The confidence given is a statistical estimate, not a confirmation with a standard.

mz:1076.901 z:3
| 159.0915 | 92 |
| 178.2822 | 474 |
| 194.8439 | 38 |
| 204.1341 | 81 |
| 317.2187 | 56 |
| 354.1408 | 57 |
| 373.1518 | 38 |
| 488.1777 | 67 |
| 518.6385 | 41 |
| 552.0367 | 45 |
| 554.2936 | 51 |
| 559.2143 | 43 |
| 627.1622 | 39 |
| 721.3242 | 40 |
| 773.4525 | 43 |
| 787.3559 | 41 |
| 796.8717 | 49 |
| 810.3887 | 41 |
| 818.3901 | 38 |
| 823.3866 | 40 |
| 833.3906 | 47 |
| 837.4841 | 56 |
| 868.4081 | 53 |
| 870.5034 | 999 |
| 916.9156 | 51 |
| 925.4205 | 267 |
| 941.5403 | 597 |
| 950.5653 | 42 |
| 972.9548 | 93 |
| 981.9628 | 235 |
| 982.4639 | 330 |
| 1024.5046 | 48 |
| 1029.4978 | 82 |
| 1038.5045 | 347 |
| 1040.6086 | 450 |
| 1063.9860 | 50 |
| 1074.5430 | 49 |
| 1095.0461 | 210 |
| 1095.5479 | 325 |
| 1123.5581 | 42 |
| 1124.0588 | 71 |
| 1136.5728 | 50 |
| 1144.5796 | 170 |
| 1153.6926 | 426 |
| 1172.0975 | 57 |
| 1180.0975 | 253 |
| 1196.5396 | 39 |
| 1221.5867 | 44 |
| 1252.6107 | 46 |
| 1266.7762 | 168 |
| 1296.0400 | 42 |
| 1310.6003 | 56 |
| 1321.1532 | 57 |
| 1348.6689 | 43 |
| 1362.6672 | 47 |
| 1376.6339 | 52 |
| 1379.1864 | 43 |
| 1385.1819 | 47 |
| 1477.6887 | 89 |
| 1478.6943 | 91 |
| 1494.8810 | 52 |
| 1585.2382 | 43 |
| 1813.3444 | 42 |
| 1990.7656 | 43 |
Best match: EQNPSVISHIDAADWADLIIVAPATANVIGK
Reliability: 90%
Not ruled out: -
Elemental formula: C144H230N38O46; Theoretical neutral mass: 3227.6826 Da; Intensity explained: 74%; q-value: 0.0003; Protein: Coenzyme A biosynthesis bifunctional protein CoaBC (coaBC, O35033); Organism: Bacillus subtilis; Residues whose order the peaks leave open: E1-A13, W15-A16, A24-V28, G30-K31
Interpreted peaks: 870.5034 y9, 941.5403 y10, 1040.6086 y11, 1153.6926 y12, 1038.5045 b19 2+, 982.4639 b18 2+ 13C, 1095.5479 b20 2+ 13C, 925.4205 b17 2+, 1180.0975 b22 2+, 981.9628 b18 2+, 1095.0461 b20 2+, 1144.5796 b21 2+, 1266.7762 y13, 972.9548 b18-H2O 2+, 159.0915 imm(W), 1478.6943 b14 13C, 1477.6887 b14, 1029.4978 b19-H2O 2+, 204.1341 y2, 488.1777 int DWAD, 354.1408 b3-H2O, 317.2187 y3, 1494.8810 y15, 916.9156 b17-NH3 2+, 554.2936 int PATANV, 1362.6672 b13, 773.4525 y8, 823.3866 b15-H2O 2+, 373.1518 int ADW

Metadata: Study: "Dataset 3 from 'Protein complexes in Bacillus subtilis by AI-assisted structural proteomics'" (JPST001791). Organism(s): Bacillus subtilis subsp. subtilis str. 168. Sample conditions: strain: 168; material: cells, soluble proteome; treatment: in-cell crosslinking with DSSO; extract: crosslinked peptides enriched by cation exchange and size exclusion chromatography. Protease: trypsin. Data were collected on Orbitrap Fusion Lumos.